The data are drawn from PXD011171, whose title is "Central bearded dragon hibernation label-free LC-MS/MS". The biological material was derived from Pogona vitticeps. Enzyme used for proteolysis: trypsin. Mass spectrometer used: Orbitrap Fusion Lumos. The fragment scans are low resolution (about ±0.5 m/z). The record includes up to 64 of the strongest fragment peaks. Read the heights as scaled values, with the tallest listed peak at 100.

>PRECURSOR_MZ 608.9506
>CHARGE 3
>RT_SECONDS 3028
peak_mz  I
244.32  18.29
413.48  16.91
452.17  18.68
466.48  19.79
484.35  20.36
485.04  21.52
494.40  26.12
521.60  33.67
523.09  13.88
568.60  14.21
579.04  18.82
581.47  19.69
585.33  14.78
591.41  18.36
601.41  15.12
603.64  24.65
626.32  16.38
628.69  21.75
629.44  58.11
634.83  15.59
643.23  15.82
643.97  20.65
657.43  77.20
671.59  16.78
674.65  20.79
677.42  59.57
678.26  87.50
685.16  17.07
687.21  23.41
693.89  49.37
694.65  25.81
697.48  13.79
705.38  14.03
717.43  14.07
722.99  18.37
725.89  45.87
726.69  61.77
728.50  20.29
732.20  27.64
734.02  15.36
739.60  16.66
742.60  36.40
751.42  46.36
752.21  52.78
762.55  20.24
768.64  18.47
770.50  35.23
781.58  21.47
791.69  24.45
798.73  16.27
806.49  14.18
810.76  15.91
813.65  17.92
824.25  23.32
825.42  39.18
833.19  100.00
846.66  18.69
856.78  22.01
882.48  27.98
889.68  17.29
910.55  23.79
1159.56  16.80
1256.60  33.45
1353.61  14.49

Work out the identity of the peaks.
y3 +YKR 466.48
y4 +D 581.47
y5 +F 728.50
y6 +P 825.42
y7 +G 882.48
y10 +GGY 1159.56
y11 +P 1256.60
y11++ 628.69
y12 +P 1353.61
y12++ 677.42
y12+++ 452.17
y13++ +P 725.89
y13+++ 484.35
y14++ +M 791.69
b7-H2O 705.38

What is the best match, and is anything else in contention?
QDMPPPGGYGPFDYKR - 99%

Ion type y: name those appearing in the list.
y3, y4, y5, y6, y7, y10, y11, y12, y13 and y14.

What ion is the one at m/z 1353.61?
mz=1353.61; ion=y12; description=the last 12 residues (PPGGYGPFDYKR), charge 1+

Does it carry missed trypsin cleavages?
1, after K15.

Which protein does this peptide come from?
NADH dehydrogenase [ubiquinone] 1 alpha subcomplex subunit 13 (NDUFA13, A0A6J0VGU9), residues 15 to 30.